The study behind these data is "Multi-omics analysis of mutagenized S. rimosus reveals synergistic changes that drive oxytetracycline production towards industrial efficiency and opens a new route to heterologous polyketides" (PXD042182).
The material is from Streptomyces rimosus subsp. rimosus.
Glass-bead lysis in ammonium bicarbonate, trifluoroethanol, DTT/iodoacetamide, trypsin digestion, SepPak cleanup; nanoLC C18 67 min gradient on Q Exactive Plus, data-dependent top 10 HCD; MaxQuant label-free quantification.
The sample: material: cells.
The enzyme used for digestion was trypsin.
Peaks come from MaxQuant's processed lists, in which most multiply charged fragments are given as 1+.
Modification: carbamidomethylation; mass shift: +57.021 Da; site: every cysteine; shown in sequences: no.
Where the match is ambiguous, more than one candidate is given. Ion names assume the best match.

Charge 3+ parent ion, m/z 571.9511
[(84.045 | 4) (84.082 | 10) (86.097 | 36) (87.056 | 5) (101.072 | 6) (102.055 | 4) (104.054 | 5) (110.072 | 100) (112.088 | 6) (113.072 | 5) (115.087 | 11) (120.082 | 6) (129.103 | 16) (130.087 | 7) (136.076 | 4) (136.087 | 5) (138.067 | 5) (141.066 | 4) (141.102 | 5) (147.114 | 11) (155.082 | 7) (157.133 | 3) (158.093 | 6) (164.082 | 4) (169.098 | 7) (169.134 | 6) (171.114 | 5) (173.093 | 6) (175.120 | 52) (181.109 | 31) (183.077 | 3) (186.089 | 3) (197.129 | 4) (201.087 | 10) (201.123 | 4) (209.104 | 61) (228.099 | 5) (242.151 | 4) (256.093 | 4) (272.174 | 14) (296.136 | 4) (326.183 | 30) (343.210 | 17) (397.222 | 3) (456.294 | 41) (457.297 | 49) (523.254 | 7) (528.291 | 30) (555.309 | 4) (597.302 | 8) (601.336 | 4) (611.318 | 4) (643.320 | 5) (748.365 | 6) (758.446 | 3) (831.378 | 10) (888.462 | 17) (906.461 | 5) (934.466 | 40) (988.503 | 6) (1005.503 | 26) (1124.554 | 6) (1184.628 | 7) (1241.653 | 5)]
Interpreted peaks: 175.120 y1; 758.446 y6; 988.503 y8; 1184.628 y10; 1241.653 y11; 158.093 y1-17; 115.087 a2; 84.045 imm Q-17; 84.082 imm K-17; 86.097 imm L/I; 87.056 imm N; 101.072 imm Q; 112.088 imm R-17
Matches:
1. AANDTGPVDDQDKLVR (90%)
Mods: none
Molecular formula: C70H116N22O28
Calculated monoisotopic mass: 1712.8329 Da
Error: -0.9 ppm
Cleavages seen: 5 of 15
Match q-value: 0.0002
Protein's organism: Streptomyces rimosus
Precursor neutral mass: 1712.831 Da
Residues whose order the peaks leave open: A1-T5, P7-V8, Q11-V15